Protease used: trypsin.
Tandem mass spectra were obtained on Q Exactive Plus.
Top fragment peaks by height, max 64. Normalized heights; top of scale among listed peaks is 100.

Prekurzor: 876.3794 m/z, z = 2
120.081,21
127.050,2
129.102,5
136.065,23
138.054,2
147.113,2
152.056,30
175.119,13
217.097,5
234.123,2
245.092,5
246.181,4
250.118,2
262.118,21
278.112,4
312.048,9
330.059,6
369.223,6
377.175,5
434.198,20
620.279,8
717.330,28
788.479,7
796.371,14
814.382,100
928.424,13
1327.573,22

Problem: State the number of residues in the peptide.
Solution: Peptide length = 16 residues.

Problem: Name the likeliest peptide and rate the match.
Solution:
1) FNYGGGNNNPPWGSDR | 99%

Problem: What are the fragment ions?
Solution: {"175.12": "y1", "377.18": "y3", "434.20": "y4", "620.28": "y5", "717.33": "y6", "814.38": "y7", "928.42": "y8", "1327.57": "y13", "262.12": "b2", "796.37": "y7-H2O", "245.09": "b2-NH3", "234.12": "a2", "250.12": "NY-CO internal", "278.11": "NY internal", "120.08": "imm. F"}

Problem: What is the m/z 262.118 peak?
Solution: The ion b2 gives the peak at m/z 262.118; it corresponds to the first 2 residues (FN), charge 1+.

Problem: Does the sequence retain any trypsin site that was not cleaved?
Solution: Missed cleavages: none.

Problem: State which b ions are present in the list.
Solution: b2.